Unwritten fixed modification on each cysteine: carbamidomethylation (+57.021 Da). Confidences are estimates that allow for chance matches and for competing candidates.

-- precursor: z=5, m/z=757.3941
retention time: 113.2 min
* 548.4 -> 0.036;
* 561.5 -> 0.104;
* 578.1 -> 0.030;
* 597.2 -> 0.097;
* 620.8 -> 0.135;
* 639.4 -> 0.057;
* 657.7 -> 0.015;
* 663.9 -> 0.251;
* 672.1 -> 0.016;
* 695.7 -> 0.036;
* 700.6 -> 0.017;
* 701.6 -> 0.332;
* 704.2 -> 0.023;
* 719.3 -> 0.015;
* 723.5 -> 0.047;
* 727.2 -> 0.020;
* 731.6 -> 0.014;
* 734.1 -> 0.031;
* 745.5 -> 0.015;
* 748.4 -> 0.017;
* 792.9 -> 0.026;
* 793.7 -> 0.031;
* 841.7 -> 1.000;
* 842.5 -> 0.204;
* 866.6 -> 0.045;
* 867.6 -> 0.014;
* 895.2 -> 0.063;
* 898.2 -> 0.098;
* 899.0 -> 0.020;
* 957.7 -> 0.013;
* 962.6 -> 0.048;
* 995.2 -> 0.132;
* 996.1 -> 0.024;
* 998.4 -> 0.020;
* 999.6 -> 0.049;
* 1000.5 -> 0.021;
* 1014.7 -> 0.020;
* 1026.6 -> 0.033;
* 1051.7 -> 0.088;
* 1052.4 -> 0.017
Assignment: TAHSVVRPASEAAPAASGAGAELPPGFDPQGILEDIRK
How sure: 0.60
Other possibilities: none close
Measured neutral mass: 3781.934 Da
Fragment ions: 841.7 y15^2, 701.6 b23^3, 663.9 b22^3, 620.8 b21^3, 995.2 b22^2, 898.2 y16^2, 597.2 b20^3, 1051.7 b23^2, 895.2 b20^2, 639.4 b13^2, 962.6 y17^2, 1026.6 y19^2, 792.9 y14^2

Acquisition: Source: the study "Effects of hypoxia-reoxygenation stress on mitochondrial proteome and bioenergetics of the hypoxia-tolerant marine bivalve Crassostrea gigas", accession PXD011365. Source species: Magallana gigas. Recorded for this sample: material: gill mitochondria; extract: phosphoprotein-enriched mitochondrial proteins. Digestion protease: trypsin. Fragmentation: CID. Fragments were measured at unit resolution, so match them within 0.5 m/z.